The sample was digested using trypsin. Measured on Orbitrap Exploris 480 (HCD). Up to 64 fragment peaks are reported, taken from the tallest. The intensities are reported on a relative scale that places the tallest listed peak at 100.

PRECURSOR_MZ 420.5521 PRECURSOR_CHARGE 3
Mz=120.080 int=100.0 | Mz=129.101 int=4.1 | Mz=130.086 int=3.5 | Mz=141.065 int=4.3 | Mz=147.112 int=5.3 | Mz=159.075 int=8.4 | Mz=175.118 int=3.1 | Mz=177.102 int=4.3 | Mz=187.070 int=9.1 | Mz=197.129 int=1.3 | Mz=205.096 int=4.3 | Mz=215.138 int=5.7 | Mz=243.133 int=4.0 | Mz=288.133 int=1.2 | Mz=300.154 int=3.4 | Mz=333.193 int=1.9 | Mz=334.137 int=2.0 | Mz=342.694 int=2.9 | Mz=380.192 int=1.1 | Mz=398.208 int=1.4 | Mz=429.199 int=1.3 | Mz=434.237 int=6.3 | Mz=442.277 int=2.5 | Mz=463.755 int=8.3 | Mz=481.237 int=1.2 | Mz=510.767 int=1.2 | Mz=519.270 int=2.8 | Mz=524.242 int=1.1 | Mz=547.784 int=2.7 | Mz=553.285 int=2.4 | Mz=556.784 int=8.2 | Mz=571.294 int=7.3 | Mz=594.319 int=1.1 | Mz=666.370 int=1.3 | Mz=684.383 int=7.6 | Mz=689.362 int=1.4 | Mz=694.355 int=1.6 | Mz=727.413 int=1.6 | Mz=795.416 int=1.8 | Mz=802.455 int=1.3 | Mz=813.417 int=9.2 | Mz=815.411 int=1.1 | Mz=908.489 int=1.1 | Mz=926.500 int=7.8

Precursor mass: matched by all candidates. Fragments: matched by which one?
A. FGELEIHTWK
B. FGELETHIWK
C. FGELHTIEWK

(A)
Matched b and y ions per candidate: 12 for A, 10 for B and 8 for C.

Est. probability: 0.99
Annotation: y1+ = 147.112; y2+ = 333.193; y3+ = 434.237; y4+ = 571.294; y5+ = 684.383; y5++ = 342.694; y6+ = 813.417; y7+ = 926.500; y7++ = 463.755; y9++ = 556.784; b2+ = 205.096; b3+ = 334.137; y1-H2O+ = 129.101; y1-NH3+ = 130.086; y4-H2O+ = 553.285; y5-H2O+ = 666.370; y6-H2O+ = 795.416; y6-H2O++ = 398.208; y7-H2O+ = 908.489; y8-H2O++ = 519.270; y9-H2O++ = 547.784; a2+ = 177.102; GE-CO internal = 159.075; GE internal = 187.070; EL-CO internal = 215.138; EL internal = 243.133; TW internal = 288.133; GEL internal = 300.154; EIH internal = 380.192; EIHT internal = 481.237; F immonium = 120.080